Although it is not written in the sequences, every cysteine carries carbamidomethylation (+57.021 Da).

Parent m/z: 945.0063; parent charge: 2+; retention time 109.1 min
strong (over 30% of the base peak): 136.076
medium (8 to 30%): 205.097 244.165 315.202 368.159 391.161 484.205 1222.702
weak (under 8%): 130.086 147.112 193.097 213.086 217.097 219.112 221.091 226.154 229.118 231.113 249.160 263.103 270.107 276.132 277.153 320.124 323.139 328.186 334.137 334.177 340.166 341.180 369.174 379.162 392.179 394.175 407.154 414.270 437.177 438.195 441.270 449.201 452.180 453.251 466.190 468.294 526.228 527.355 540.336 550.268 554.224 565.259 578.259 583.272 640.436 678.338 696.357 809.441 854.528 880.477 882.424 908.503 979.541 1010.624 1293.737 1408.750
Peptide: FGYIDAPDGVDVILVAPK
How sure: confident, 99%
Chemical formula: C89H137N19O26; Error: -0.1 ppm; Precursor neutral mass: 1887.998 Da; Order taken from the database: F1-G2, I4-D5, P7-D8, G9-V10, D11-V12
Peak labels: 130.086 -> y1-NH3, 136.076 -> Y immonium, 147.112 -> y1, 193.097 -> internal-GY-CO, 205.097 -> b2, 213.086 -> internal-PD, 221.091 -> internal-GY, 226.154 -> y2-H2O, 229.118 -> internal-ID, 244.165 -> y2, 249.160 -> internal-YI-CO, 270.107 -> internal-PDG, 277.153 -> internal-YI, 315.202 -> y3, 328.186 -> internal-DVI, 334.177 -> internal-GYI, 340.166 -> a3, 368.159 -> b3, 369.174 -> internal-PDGV, 392.179 -> internal-YID, 414.270 -> y4, 441.270 -> internal-DVIL, 449.201 -> internal-GYID, 468.294 -> y9-H2O²⁺, 484.205 -> internal-PDGVD, 527.355 -> y5, 578.259 -> b5-H2O, 583.272 -> internal-PDGVDV, 640.436 -> y6, 854.528 -> y8, 1010.624 -> y10, 1222.702 -> y12, 1293.737 -> y13

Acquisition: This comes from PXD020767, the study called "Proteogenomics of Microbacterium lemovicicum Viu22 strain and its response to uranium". The sample material stems from Microbacterium sp. LEw-1055. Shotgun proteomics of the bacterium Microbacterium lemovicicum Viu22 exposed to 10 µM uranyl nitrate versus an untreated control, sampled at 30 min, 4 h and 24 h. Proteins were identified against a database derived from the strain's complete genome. Sample conditions: strain: Viu22. Digestion of the proteins employed trypsin. Spectra from Q Exactive HF.